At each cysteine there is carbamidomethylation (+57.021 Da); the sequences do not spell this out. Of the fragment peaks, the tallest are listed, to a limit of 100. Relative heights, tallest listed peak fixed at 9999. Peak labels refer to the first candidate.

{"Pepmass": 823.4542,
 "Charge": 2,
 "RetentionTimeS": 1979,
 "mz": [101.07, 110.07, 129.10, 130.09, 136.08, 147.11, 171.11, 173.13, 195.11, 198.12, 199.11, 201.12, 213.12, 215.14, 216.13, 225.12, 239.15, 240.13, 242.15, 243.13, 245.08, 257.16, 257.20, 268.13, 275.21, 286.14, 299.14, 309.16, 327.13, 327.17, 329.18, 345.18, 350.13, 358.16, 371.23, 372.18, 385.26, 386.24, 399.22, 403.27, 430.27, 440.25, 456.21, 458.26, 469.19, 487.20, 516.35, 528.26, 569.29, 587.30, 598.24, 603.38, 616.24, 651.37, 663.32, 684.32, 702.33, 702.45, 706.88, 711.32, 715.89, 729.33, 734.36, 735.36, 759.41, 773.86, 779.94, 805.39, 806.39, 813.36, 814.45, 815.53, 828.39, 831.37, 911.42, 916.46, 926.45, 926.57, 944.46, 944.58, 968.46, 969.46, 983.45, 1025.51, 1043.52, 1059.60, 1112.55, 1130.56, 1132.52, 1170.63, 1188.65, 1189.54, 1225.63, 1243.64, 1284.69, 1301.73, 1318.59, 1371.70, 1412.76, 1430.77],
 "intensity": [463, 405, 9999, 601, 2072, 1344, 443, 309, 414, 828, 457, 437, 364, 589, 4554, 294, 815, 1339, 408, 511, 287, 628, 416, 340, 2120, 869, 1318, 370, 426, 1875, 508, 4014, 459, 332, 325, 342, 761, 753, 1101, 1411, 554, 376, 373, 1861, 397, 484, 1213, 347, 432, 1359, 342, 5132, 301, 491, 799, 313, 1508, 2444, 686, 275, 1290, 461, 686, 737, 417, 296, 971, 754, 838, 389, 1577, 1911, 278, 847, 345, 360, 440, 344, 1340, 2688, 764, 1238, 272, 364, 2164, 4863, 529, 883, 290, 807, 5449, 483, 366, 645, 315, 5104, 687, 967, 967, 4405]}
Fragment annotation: 147.11 [y1 +K]; 275.21 [y2 +K]; 403.27 [y3 +Q]; 516.35 [y4 +L]; 603.38 [y5 +S]; 702.45 [y6 +V]; 815.53 [y7 +L]; 944.58 [y8 +E]; 1059.60 [y9 +D]; 1188.65 [y10 +E]; 1301.73 [y11 +L]; 651.37 [y11(2+)]; 1430.77 [y12 +Q[+0.9840]]; 715.89 [y12(2+)]; 779.94 [y13(2+) +K]; 216.13 [b2 +SK]; 345.18 [b3 +Q[+0.9840]]; 458.26 [b4 +L]; 587.30 [b5 +E]; 702.33 [b6 +D]; 831.37 [b7 +E]; 944.46 [b8 +L]; 1043.52 [b9 +V]; 1130.56 [b10 +S]; 1243.64 [b11 +L]; 1371.70 [b12 +Q]; 129.10 [y1-H2O]; 130.09 [y1-NH3]; 257.20 [y2-H2O]; 385.26 [y3-H2O]; 386.24 [y3-NH3]; 926.57 [y8-H2O]; 1170.63 [y10-H2O]; 1284.69 [y11-NH3]; 1412.76 [y12-H2O]; 706.88 [y12-H2O(2+)]; 198.12 [b2-H2O]; 199.11 [b2-NH3]; 327.17 [b3-H2O]; 440.25 [b4-H2O]; 569.29 [b5-H2O]; 684.32 [b6-H2O]; 813.36 [b7-H2O]; 926.45 [b8-H2O]; 1025.51 [b9-H2O]; 1112.55 [b10-H2O]; 1225.63 [b11-H2O]; 430.27 [a4]; 916.46 [a8]; 814.45 [precursor-H2O(2+)]; 173.13 [internal SL-CO]; 201.12 [internal SL]; 215.14 [internal Q[+0.9840]L-CO]; 242.15 [internal LQ]; 243.13 [internal Q[+0.9840]L]; 245.08 [internal ED]; 257.16 [internal QK]; 329.18 [internal SLQ]; 358.16 [internal LED]; 371.23 [internal KQ[+0.9840]L]; 372.18 [internal Q[+0.9840]LE]; 487.20 [internal Q[+0.9840]LED]; 101.07 [immonium Q]
Shortlist:
* SKQ[+0.9840]LEDELVSLQKK, high
Formula: C71H124N18O26
Theoretical neutral mass: 1644.8934 Da
Mass error: +0.3 ppm
Explained intensity: 80%
Backbone bonds with an ion: 13 of 13
Source protein: Tropomyosin alpha-1 chain (TPM1, P09493)
Location: 36-49
Taxon: Homo sapiens
Precursor neutral mass: 1644.894 Da
Order not fixed by the main ion series: none

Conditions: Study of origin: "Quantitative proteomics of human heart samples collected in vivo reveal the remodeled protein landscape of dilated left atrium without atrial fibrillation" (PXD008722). Sample: Homo sapiens. Experimental condition: material: right atrium biopsy; clinical group: mitral valve regurgitation; fraction: 2. The digest was prepared with trypsin. Mass spectrometer: Q Exactive. Fragmentation method: HCD.